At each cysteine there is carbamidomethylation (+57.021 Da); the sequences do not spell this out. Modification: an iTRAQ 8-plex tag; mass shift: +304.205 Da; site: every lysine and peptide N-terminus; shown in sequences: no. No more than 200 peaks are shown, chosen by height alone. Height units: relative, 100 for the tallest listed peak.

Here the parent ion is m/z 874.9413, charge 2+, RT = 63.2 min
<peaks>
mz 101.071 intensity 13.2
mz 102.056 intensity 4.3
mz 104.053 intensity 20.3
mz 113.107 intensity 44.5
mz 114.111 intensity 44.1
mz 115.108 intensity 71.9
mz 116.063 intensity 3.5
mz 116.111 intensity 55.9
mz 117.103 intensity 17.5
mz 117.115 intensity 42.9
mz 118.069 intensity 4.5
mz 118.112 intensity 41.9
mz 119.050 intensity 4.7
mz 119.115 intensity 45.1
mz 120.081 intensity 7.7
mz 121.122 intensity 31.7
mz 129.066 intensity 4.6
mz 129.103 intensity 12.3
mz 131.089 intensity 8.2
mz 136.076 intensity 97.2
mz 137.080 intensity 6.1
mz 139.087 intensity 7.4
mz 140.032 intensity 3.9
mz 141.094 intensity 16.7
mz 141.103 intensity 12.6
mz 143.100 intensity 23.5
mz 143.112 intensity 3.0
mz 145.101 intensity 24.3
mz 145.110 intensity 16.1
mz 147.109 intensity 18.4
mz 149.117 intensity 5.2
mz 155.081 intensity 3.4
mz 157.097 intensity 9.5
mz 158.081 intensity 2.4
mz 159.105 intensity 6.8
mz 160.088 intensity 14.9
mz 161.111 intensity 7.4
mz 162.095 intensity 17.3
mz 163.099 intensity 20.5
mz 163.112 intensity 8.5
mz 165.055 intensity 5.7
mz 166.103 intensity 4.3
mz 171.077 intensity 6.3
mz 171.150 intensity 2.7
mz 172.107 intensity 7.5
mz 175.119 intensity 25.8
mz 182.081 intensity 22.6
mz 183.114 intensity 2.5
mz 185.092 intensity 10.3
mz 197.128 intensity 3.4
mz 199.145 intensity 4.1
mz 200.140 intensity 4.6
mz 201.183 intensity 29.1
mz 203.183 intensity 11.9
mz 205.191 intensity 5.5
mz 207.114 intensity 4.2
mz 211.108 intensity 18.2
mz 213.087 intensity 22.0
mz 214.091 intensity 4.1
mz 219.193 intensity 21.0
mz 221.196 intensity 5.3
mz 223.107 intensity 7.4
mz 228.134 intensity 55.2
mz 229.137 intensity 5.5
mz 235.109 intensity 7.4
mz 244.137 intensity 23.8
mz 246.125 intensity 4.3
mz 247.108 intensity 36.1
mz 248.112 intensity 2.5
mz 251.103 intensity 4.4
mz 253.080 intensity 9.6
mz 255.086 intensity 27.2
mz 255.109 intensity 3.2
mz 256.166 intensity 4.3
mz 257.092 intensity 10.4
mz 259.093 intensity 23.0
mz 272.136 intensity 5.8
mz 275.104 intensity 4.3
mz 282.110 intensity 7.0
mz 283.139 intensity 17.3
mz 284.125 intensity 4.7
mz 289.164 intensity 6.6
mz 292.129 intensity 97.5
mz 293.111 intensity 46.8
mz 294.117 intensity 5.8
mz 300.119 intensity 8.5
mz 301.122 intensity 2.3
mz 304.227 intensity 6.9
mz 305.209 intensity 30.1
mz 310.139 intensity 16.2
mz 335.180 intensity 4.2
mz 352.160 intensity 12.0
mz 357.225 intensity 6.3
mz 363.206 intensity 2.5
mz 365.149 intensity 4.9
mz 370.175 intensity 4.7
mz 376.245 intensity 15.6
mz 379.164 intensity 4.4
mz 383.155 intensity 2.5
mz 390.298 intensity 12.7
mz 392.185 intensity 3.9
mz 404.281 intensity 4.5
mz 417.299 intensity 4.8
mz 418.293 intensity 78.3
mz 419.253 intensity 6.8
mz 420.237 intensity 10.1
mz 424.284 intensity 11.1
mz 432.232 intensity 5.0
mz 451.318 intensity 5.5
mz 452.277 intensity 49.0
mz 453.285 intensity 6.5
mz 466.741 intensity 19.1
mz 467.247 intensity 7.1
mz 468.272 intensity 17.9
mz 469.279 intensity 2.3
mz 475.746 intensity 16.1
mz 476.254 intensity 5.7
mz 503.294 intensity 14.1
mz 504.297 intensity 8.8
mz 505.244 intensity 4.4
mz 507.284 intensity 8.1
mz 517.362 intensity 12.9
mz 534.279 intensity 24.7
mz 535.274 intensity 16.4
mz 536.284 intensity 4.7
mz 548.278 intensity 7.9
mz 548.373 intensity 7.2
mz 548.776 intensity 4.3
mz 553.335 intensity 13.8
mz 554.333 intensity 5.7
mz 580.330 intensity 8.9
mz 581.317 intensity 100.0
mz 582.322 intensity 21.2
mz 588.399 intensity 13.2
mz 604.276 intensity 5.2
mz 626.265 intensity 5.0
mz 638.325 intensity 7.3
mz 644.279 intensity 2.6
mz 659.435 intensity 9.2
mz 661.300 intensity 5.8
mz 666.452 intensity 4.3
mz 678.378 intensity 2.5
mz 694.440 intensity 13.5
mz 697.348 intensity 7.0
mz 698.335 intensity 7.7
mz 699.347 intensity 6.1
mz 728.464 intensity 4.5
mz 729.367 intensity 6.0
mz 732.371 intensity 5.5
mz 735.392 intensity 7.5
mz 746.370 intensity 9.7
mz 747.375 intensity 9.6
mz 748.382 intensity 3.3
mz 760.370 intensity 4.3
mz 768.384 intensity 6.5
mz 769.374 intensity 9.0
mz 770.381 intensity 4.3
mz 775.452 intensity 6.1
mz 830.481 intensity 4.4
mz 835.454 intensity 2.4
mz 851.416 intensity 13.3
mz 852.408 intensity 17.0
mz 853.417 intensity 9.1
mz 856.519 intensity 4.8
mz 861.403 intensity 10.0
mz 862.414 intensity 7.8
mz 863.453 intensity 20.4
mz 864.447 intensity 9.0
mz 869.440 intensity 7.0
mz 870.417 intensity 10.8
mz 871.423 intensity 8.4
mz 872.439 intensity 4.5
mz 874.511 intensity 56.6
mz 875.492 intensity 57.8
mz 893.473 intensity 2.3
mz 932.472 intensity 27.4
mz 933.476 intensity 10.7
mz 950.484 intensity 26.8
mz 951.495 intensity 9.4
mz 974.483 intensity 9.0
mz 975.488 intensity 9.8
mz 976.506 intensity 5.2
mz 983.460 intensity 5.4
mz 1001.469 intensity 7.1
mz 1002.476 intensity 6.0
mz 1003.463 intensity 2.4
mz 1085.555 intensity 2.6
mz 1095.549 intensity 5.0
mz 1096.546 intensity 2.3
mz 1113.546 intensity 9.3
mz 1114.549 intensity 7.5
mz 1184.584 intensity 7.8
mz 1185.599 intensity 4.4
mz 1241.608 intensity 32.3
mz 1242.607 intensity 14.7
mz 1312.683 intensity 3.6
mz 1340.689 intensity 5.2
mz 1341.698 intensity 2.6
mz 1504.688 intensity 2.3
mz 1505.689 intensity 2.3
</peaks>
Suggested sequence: FEPGQSYAGVVQY 0.99
Explained intensity: 44%
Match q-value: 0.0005
Species: Homo sapiens
Precursor neutral mass: 1747.868 Da
Peptide ends: one end was not made by the enzyme
Residues the ladder does not order: none
Peak labels: 101.07 [imm. Q], 102.06 [imm. E], 113.11 [tag reporter], 114.11 [tag reporter], 115.11 [tag reporter], 116.11 [tag reporter], 117.10 [tag reporter], 117.12 [tag reporter], 118.11 [tag reporter], 119.12 [tag reporter], 121.12 [tag reporter], 136.08 [imm. Y], 137.08 [imm. Y iso1], 182.08 [y1], 228.13 [internal AGV], 229.14 [internal AGV iso1], 256.17 [internal GVV], 283.14 [internal PGQ], 284.13 [internal EPG], 292.13 [y2-H2O], 293.11 [y2-NH3], 305.21 [whole tag], 310.14 [y2], 392.19 [y3-NH3], 424.28 [a1], 452.28 [b1], 581.32 [b2], 582.32 [b2 iso1], 678.38 [b3], 735.39 [b4], 835.45 [a5], 863.45 [b5], 932.47 [b6-H2O], 933.48 [b6-H2O iso1], 950.48 [b6], 951.50 [b6 iso1], 1085.56 [a7], 1095.55 [b7-H2O], 1096.55 [b7-H2O iso1], 1113.55 [b7], 1114.55 [b7 iso1], 1184.58 [b8], 1241.61 [b9], 1242.61 [b9 iso1]

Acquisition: Sample from Homo sapiens. The sample: material: uterosacral ligament connective tissue. The enzyme used for digestion was trypsin. Mass spectrometer used: Q Exactive.